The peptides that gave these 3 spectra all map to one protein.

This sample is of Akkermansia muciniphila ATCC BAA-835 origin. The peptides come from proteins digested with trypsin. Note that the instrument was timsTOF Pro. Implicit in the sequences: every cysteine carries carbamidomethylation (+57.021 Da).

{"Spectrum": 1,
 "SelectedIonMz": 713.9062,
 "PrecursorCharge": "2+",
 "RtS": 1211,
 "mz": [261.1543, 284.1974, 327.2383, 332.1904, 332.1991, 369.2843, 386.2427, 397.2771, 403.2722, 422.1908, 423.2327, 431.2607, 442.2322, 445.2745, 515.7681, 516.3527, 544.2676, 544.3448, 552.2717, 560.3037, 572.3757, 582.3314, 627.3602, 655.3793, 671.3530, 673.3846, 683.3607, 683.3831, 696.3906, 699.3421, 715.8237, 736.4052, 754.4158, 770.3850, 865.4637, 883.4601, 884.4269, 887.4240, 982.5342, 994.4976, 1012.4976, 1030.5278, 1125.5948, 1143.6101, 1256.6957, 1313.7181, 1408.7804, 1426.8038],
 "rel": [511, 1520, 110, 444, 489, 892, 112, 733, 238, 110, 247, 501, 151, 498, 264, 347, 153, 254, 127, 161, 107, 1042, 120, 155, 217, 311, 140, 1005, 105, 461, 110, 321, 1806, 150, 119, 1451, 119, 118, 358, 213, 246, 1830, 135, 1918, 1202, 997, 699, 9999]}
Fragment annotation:
261.1543,y2
284.1974,b3
332.1904,y3
369.2843,a4
397.2771,b4
423.2327,internal ATHL
431.2607,internal GLLF
442.2322,y8^2+
445.2745,y4
515.7681,y9^2+
516.3527,a5
544.3448,b5
582.3314,y5
655.3793,b6-18
673.3846,b6
683.3831,y6
736.4052,y7-18
754.4158,y7
883.4601,y8
982.5342,b9
1030.5278,y9
1125.5948,y10-18
1143.6101,y10
1256.6957,y11
1313.7181,y12
1426.8038,precursor
ID: LGLLFEATHLANK
Chance of being right: 0.99

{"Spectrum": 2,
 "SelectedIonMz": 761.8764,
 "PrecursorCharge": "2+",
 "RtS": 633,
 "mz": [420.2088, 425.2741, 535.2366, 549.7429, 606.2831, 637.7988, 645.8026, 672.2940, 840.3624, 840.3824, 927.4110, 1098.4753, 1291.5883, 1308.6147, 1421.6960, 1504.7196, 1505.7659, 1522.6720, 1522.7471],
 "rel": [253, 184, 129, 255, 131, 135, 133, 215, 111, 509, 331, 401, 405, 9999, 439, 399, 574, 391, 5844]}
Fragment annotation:
420.2088,y4
425.2741,b4
535.2366,y5
549.7429,y11^2+
606.2831,y12^2+
645.8026,y13-18^2+
672.2940,y6
840.3824,y8
927.4110,y9
1098.4753,y11
1291.5883,y13-17
1308.6147,y13
1421.6960,y14
1522.7471,precursor
ID: TLPIGNSPAHDDSAK
Chance of being right: 0.99

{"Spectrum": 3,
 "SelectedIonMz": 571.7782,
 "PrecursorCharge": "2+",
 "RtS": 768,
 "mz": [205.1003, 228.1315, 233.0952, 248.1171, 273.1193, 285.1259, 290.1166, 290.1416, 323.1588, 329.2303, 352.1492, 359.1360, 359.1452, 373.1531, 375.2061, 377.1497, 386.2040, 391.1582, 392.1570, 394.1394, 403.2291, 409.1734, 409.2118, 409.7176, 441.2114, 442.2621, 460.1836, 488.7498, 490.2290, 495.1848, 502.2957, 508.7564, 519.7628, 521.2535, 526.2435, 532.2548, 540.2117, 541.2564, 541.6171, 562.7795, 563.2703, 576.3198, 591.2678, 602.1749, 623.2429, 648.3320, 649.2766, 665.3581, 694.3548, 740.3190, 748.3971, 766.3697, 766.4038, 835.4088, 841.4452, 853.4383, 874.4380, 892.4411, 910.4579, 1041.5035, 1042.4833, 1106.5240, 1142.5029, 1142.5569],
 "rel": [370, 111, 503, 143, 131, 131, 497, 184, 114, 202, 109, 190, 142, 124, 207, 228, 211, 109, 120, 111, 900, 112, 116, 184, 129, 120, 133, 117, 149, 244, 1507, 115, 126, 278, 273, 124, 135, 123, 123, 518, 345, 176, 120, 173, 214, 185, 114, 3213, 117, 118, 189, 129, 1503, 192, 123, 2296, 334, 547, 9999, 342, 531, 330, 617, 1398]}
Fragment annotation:
205.1003,a2
233.0952,b2
273.1193,y2-17
290.1166,b3
290.1416,y2
352.1492,internal STY
359.1360,b4-18
377.1497,b4
386.2040,y3-17
403.2291,y3
409.1734,internal GSTY
460.1836,b5-18
502.2957,y4
521.2535,y9^2+
562.7795,precursor-18^2+
563.2703,precursor-17^2+
623.2429,b6-18
648.3320,y5-17
665.3581,y5
740.3190,b7
748.3971,y6-18
766.4038,y6
835.4088,b8-18
853.4383,y7
892.4411,y8-18
910.4579,y8
1041.5035,y9
ID: TMGSTYVIDR
Chance of being right: 0.99

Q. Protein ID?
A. SLA1 homology domain-containing protein (Amuc_1423, B2UKX2).

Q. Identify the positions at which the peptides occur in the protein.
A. LGLLFEATHLANK (148-160), TLPIGNSPAHDDSAK (161-175), TMGSTYVIDR (223-232).

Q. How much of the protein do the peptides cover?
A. Together they cover 38 out of 403 residues (9%).